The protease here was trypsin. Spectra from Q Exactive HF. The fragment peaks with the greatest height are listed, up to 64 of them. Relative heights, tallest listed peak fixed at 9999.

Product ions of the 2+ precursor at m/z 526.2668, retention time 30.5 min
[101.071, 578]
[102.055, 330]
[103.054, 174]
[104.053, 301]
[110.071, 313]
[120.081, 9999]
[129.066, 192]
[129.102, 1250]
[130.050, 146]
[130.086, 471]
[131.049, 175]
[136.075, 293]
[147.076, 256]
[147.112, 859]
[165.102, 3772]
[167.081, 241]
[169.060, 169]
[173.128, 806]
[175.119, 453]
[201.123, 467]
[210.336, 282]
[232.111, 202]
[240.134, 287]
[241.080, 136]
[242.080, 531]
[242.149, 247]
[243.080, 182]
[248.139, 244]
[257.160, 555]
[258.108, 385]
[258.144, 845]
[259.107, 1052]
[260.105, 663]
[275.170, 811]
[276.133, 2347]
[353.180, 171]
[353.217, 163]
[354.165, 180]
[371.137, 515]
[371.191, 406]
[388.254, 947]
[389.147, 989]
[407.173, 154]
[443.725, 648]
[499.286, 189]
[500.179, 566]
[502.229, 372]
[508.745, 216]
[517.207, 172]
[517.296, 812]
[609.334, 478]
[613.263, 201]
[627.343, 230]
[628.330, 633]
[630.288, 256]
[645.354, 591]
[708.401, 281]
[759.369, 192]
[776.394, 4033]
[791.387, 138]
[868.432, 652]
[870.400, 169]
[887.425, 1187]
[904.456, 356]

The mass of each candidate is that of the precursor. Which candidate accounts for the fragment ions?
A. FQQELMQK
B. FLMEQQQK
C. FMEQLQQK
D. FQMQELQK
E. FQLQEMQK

FQMQELQK, candidate D. In terms of matched b and y ions, the counts are 5 for A, 4 for B, 3 for C, 9 for D and 5 for E.

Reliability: 99%
Ion assignments:
147.112,y1
275.170,y2
388.254,y3
517.296,y4
645.354,y5
776.394,y6
904.456,y7
276.133,b2
407.173,b3
129.102,y1-H2O
130.086,y1-NH3
257.160,y2-H2O
258.144,y2-NH3
499.286,y4-H2O
627.343,y5-H2O
628.330,y5-NH3
759.369,y6-NH3
443.725,y7-H2O(2+)
259.107,b2-NH3
248.139,a2
232.111,int. QM-CO
242.149,int. LQ
258.108,int. QE
260.105,int. QM
353.180,int. QEL-H2O
371.137,int. MQE-H2O
371.191,int. QEL
389.147,int. MQE
502.229,int. MQEL
517.207,int. QMQE
101.071,imm(Q)
102.055,imm(E)
104.053,imm(M)
120.081,imm(F)